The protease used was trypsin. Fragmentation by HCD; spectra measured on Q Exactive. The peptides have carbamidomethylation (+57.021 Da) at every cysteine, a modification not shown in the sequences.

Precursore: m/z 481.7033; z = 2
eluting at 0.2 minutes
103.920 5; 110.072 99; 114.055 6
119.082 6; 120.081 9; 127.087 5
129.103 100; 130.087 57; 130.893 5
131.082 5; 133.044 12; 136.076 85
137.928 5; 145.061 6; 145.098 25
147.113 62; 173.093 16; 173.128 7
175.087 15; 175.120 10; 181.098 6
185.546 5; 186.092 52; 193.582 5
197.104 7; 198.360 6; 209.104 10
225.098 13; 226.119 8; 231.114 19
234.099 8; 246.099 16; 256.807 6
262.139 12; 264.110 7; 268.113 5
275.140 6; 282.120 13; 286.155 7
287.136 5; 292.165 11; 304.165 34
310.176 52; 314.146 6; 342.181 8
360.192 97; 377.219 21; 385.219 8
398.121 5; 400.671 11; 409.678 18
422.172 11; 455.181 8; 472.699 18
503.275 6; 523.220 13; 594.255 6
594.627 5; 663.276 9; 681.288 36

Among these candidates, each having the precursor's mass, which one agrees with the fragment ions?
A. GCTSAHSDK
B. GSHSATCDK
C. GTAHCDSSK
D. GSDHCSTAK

The peptide is GSHSATCDK (B).

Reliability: 0.99
Explained peaks: 129.10 y1-H2O | 110.07 immonium H | 147.11 y1 | 130.09 y1-NH3 | 681.29 y6 | 472.70 p-H2O++ | 409.68 y7++ | 523.22 y4 | 282.12 b3 | 133.04 immonium C(cam) | 262.14 y2 | 422.17 y3 | 400.67 y7-H2O++ | 663.28 y6-H2O | 264.11 b3-H2O | 145.06 b2 | 594.26 y5